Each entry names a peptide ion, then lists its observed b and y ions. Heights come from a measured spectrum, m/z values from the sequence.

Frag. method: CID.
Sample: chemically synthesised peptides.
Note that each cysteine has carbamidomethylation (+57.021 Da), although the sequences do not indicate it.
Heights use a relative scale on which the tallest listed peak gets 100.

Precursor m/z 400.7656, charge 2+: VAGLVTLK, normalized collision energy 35
moz:147.113 | int:3 | label:y1
moz:171.113 | int:30 | label:b2
moz:228.134 | int:3 | label:b3
moz:260.197 | int:6 | label:y2
moz:315.713 | int:2 | label:y6++
moz:341.218 | int:8 | label:b4
moz:351.231 | int:1 | label:y7++
moz:361.245 | int:4 | label:y3
moz:440.287 | int:3 | label:b5
moz:460.313 | int:11 | label:y4
moz:573.397 | int:3 | label:y5
moz:630.419 | int:100 | label:y6
moz:701.456 | int:20 | label:y7

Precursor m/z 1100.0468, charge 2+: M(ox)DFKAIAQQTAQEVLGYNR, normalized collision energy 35
moz:410.138 | int:9 | label:b3
moz:509.247 | int:30 | label:y4
moz:609.270 | int:9 | label:b5
moz:622.331 | int:35 | label:y5
moz:721.399 | int:22 | label:y6
moz:722.354 | int:30 | label:b6
moz:793.391 | int:9 | label:b7
moz:795.915 | int:4 | label:y14++
moz:850.442 | int:17 | label:y7
moz:895.481 | int:17 | label:y16++
moz:921.450 | int:4 | label:b8
moz:969.016 | int:22 | label:y17++
moz:978.500 | int:26 | label:y8
moz:1026.529 | int:4 | label:y18++
moz:1049.537 | int:22 | label:y9
moz:1150.585 | int:30 | label:y10
moz:1221.593 | int:4 | label:b11
moz:1278.644 | int:13 | label:y11
moz:1349.652 | int:4 | label:b12
moz:1406.702 | int:22 | label:y12
moz:1477.739 | int:43 | label:y13
moz:1478.694 | int:100 | label:b13
moz:1577.763 | int:9 | label:b14
moz:1590.823 | int:17 | label:y14
moz:1661.861 | int:13 | label:y15

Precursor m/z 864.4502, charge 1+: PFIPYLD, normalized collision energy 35
moz:358.213 | int:4 | label:b3
moz:410.192 | int:1 | label:y3
moz:455.265 | int:2 | label:b4
moz:507.245 | int:100 | label:y4
moz:618.329 | int:9 | label:b5
moz:620.329 | int:10 | label:y5
moz:731.413 | int:49 | label:b6
moz:767.397 | int:2 | label:y6

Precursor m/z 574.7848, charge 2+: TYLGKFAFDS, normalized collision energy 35
moz:221.077 | int:6 | label:y2
moz:265.118 | int:48 | label:b2
moz:282.163 | int:1 | label:b5++
moz:355.697 | int:3 | label:b6++
moz:357.676 | int:2 | label:y6++
moz:368.145 | int:6 | label:y3
moz:378.202 | int:17 | label:b3
moz:386.187 | int:1 | label:y7++
moz:435.224 | int:3 | label:b4
moz:439.182 | int:6 | label:y4
moz:442.729 | int:13 | label:y8++
moz:464.750 | int:3 | label:b8++
moz:522.263 | int:68 | label:b9++
moz:524.261 | int:3 | label:y9++
moz:563.319 | int:6 | label:b5
moz:586.251 | int:4 | label:y5
moz:710.387 | int:3 | label:b6
moz:714.346 | int:4 | label:y6
moz:771.367 | int:50 | label:y7
moz:781.424 | int:14 | label:b7
moz:884.451 | int:100 | label:y8
moz:928.493 | int:16 | label:b8
moz:1043.520 | int:3 | label:b9

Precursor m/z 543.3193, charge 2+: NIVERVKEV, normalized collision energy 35
moz:228.134 | int:24 | label:b2
moz:247.129 | int:5 | label:y2
moz:327.203 | int:12 | label:b3
moz:375.224 | int:8 | label:y3
moz:380.222 | int:1 | label:y6++
moz:420.259 | int:5 | label:b7++
moz:429.756 | int:35 | label:y7++
moz:456.245 | int:3 | label:b4
moz:474.292 | int:3 | label:y4
moz:484.780 | int:100 | label:b8++
moz:486.298 | int:14 | label:y8++
moz:612.346 | int:22 | label:b5
moz:630.393 | int:13 | label:y5
moz:711.415 | int:14 | label:b6
moz:759.436 | int:33 | label:y6
moz:839.510 | int:50 | label:b7
moz:858.504 | int:100 | label:y7

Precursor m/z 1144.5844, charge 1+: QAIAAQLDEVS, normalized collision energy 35
moz:583.320 | int:2 | label:b6
moz:690.330 | int:4 | label:y6
moz:696.404 | int:4 | label:b7
moz:761.368 | int:2 | label:y7
moz:811.431 | int:6 | label:b8
moz:832.405 | int:3 | label:y8
moz:940.473 | int:17 | label:b9
moz:945.489 | int:3 | label:y9
moz:1039.542 | int:100 | label:b10

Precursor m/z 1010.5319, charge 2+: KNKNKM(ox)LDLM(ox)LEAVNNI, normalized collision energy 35
moz:459.256 | int:6 | label:y4
moz:613.378 | int:12 | label:b5
moz:659.336 | int:6 | label:y6
moz:745.889 | int:6 | label:b12++
moz:772.420 | int:19 | label:y7
moz:781.407 | int:19 | label:b13++
moz:830.942 | int:44 | label:b14++
moz:873.497 | int:19 | label:b7
moz:887.963 | int:56 | label:b15++
moz:889.463 | int:12 | label:y15++
moz:919.455 | int:19 | label:y8
moz:944.985 | int:75 | label:b16++
moz:946.484 | int:100 | label:y16++
moz:988.524 | int:69 | label:b8
moz:1032.539 | int:25 | label:y9
moz:1101.609 | int:19 | label:b9
moz:1248.644 | int:12 | label:b10
moz:1361.728 | int:12 | label:b11
moz:1490.771 | int:25 | label:b12
moz:1561.808 | int:6 | label:b13
moz:1660.876 | int:6 | label:b14